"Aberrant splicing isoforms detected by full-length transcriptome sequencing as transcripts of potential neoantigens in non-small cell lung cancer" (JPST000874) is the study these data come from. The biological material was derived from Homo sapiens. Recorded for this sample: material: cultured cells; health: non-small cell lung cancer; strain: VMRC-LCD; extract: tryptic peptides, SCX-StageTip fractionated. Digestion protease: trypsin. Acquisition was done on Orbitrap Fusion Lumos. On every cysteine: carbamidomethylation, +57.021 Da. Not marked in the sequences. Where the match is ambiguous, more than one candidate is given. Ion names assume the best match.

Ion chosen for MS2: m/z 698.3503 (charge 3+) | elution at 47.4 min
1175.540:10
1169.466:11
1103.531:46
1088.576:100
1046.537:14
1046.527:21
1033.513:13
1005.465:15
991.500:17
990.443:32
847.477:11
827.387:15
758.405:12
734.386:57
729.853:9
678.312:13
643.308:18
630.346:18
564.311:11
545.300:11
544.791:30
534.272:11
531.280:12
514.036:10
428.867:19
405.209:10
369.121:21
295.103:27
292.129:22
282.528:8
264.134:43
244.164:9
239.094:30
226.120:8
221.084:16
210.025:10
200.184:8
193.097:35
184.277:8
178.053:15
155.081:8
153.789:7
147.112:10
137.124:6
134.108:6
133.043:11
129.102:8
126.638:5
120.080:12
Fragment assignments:
y1+ +K 147.11
y5+ 534.27
y7+ +SL 734.39
y8+ +L 847.48
y11+ +PGS 1088.58
y11++ 544.79
b5+ 531.28
b6+ +V 630.35
b7+ +Q 758.41
b9+ +SC 1005.47
y1-H2O+ 129.10
imm C(cam) 133.04
Best match: SKDSLVQSCPGSLSLCAGVK
Confidence in the match: 90%
PTMs: only the fixed ones; Formula: C86H149N25O31S2; Monoisotopic mass: 2092.0293 Da; Mass error: -0.1 ppm; Explained intensity: 33%; Bond coverage: 8 of 19; Protein's organism: Homo sapiens; Stretches of unproven order: S1-L5, S8-C9, P10-S12, S14-L15, C16-V19